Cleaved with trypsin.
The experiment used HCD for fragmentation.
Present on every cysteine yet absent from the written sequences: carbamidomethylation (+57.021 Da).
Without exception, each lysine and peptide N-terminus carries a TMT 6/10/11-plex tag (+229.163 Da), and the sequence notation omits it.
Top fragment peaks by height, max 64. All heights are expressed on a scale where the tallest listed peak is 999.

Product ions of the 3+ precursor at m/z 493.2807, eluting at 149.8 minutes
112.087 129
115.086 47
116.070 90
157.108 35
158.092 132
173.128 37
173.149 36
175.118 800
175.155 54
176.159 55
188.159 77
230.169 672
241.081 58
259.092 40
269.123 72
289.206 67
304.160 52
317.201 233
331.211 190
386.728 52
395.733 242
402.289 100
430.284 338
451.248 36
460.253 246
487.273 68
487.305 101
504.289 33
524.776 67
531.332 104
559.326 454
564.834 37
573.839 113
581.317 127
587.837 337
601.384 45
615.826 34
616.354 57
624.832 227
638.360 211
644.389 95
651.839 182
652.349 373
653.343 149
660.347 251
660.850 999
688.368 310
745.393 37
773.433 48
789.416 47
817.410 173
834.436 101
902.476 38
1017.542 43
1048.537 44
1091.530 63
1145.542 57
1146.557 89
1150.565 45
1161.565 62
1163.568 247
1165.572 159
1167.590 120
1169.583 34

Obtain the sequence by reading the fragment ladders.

The precursor at m/z 493.2807, charge 3+, has a neutral mass of 1476.820 Da.

y series, read from the C-terminus, starting from water plus a proton (19.018):
y1 175.118: +156.100 = R
y2 304.160: +129.042 = E
y ion 1048.537: +744.377 = an unassigned stretch
Between the last y ion and the whole peptide (MH+): 429.29 = possibly L/I + S, or T + V, after taking off the terminal +229.16 (order not shown)

b series | from N-terminus | start H+ (1.007):
b1 317.201: +316.194 = S with the terminal +229.16
b2 430.284: +113.083 = L/I
b3 559.326: +129.042 = E
b4 688.368: +129.042 = E
b5 817.410: +129.042 = E
From the final b ion to the full peptide (MH+, water subtracted): 642.41 = an unassigned stretch

From b 817.410, y 304.160 and the neutral mass: 357.26 = K(+229.16)

Matched to SLEEEKER, 1476.819 Da calc. The mass differences alone cannot distinguish L from I.

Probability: 0.99
Fragment annotation:
112.087 → immonium R-17
157.108 → y1-18
158.092 → y1-17
175.118 → y1
230.169 → tag ion
241.081 → internal-EE-18
259.092 → internal-EE
289.206 → a1
304.160 → y2
317.201 → b1
331.211 → y3(2+)
386.728 → y4-18(2+)
395.733 → y4(2+)
402.289 → a2
430.284 → b2
451.248 → y5-18(2+)
460.253 → y5(2+)
487.273 → precursor-18(3+)
487.305 → internal-EK
524.776 → y6(2+)
531.332 → a3
559.326 → b3
581.317 → y7(2+)
587.837 → b6(2+)
644.389 → y3-17
688.368 → b4
745.393 → internal-EEEK
773.433 → y4-17
789.416 → a5
817.410 → b5
902.476 → y5-17
1048.537 → y6